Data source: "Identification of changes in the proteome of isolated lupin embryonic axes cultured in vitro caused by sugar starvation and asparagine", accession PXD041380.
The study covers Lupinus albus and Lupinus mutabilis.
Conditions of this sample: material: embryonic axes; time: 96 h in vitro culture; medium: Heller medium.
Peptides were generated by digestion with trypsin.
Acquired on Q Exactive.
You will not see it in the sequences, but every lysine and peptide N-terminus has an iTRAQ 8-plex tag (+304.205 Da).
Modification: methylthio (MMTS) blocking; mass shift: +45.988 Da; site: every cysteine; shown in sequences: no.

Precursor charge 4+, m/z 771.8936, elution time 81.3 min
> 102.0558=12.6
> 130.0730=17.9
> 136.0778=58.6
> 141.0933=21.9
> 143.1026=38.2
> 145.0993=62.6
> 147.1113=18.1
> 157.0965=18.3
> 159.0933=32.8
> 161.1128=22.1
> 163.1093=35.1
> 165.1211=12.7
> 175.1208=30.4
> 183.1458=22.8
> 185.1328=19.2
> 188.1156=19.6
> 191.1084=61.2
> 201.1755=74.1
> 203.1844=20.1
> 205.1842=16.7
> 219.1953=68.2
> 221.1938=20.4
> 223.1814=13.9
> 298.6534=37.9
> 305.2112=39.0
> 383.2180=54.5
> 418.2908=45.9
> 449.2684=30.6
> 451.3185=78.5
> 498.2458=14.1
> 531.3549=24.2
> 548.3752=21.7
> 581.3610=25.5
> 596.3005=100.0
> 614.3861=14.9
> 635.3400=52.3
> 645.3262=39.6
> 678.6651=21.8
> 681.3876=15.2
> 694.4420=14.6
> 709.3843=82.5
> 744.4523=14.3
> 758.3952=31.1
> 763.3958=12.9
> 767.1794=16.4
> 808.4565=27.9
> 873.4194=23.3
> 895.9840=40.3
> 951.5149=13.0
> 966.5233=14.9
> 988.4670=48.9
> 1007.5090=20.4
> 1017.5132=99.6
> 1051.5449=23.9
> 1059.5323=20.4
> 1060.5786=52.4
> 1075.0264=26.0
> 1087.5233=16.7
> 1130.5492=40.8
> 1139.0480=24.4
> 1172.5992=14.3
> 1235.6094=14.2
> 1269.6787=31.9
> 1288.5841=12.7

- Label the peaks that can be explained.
  175.1208 → y1 +R
383.2180 → y3 +HA
498.2458 → y4 +D
758.3952 → y6 +IF
873.4194 → y7 +N[Deamidated]
988.4670 → y8 +D
1087.5233 → y9 +V
1288.5841 → y11 +NS
1017.5132 → y15++
678.6651 → y15+++
1075.0264 → y16++ +D
1139.0480 → y17++ +Q
449.2684 → b2 +SG
596.3005 → b3 +M[Oxidation]
709.3843 → b4 +L
808.4565 → b5 +V
1051.5449 → b7 +QD
1130.5492 → y17-NH3++
744.4523 → b5-CH4SO
681.3876 → a4
305.2112 → intact tag

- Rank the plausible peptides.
    SGM[Oxidation]LVQDPTKDNSVDN[Deamidated]IFDHAR [0.98]

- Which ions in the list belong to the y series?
  y1, y3, y4, y6, y7, y8, y9, y11, y15, y16 and y17.

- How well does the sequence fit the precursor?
  Error in ppm: +0.3 (calculated m/z 771.8934).